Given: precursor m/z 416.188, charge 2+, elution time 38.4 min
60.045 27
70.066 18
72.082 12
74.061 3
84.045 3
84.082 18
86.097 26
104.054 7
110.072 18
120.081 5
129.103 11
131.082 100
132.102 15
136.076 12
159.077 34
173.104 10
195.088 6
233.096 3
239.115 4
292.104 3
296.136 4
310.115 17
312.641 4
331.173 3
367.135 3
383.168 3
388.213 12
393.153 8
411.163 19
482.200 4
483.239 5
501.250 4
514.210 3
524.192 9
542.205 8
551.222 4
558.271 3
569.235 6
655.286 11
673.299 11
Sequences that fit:
#1 SADGHTML (prob. 0.99)
Modifications: none
Intensity explained: 69%
Bonds covered: 5 of 7
Protein match: Transducin beta-like protein 3 (TBL3, Q12788)
Position in protein: 204-211
Organism: Homo sapiens
Precursor neutral mass: 830.361 Da
Ion assignments: a2 at 131.08, b2 at 159.08, a1 at 60.05, L/I immonium at 86.10, int. DGHT at 411.16, H immonium at 110.07, int. DGH at 310.12, y1 at 132.10, y6 at 673.30, y6-H2O at 655.29, M immonium at 104.05, int. GH at 195.09, b6 at 569.24, y4-H2O at 483.24, int. HT at 239.12, b6-H2O at 551.22, int. GHT at 296.14, y4 at 501.25, y5 at 558.27, int. TM at 233.10, T immonium at 74.06

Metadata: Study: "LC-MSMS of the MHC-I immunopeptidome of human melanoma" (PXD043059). Sample from Homo sapiens. Sample conditions: extract: MHC class I immunoprecipitated peptides. Keep in mind that nobody digested this sample with a protease before measuring it. These spectra were measured on orbitrap.